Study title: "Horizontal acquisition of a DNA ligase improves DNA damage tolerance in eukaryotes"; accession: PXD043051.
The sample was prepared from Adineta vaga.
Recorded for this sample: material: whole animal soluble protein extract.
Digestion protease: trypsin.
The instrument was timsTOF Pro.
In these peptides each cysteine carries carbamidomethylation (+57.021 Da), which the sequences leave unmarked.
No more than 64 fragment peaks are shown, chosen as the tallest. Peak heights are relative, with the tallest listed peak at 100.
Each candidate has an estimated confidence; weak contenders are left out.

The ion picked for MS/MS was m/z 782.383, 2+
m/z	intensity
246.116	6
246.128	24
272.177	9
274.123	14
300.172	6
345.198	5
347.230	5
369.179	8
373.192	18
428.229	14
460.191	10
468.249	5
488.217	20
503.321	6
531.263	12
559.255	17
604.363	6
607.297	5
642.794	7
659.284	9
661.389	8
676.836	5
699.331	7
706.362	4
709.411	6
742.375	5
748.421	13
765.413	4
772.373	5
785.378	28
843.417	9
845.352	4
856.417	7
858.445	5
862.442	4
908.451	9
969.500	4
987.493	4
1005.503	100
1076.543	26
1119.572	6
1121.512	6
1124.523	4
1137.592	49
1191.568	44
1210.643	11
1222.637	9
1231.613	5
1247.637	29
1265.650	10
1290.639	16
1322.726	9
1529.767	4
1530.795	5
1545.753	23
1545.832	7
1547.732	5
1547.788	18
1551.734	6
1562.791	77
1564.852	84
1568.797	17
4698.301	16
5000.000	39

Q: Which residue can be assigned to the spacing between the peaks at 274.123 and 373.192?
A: Observed difference: 99.069. Matching residue: valine (V). Residue mass: 99.068.

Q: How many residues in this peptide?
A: The peptide is 15 residues long.

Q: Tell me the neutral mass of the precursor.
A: 1562.751 Da, found by subtracting 1.00728 from the m/z and multiplying the difference by 2.

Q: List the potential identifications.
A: {"CLVDAPCSGTGVISK": "confident, 99%"}

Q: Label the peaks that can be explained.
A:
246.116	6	?
246.128	24	a(2)
272.177	9	?
274.123	14	b(2)
300.172	6	?
345.198	5	a(3)
347.230	5	y(3)
369.179	8	?
373.192	18	b(3)
428.229	14	?
460.191	10	?
468.249	5	?
488.217	20	b(4)
503.321	6	y(5)
531.263	12	a(5)
559.255	17	b(5)
604.363	6	y(6)
607.297	5	?
642.794	7	?
659.284	9	?
661.389	8	y(7)
676.836	5	?
699.331	7	?
706.362	4	?
709.411	6	?
742.375	5	?
748.421	13	y(8)
765.413	4	?
772.373	5	?
785.378	28	?
843.417	9	?
845.352	4	?
856.417	7	?
858.445	5	?
862.442	4	?
908.451	9	y(9)
969.500	4	?
987.493	4	y(10)-18
1005.503	100	y(10)
1076.543	26	y(11)
1119.572	6	?
1121.512	6	?
1124.523	4	?
1137.592	49	?
1191.568	44	y(12)
1210.643	11	?
1222.637	9	?
1231.613	5	?
1247.637	29	?
1265.650	10	?
1290.639	16	y(13)
1322.726	9	?
1529.767	4	?
1530.795	5	?
1545.753	23	?
1545.832	7	?
1547.732	5	?
1547.788	18	?
1551.734	6	?
1562.791	77	?
1564.852	84	?
1568.797	17	?
4698.301	16	?
5000.000	39	?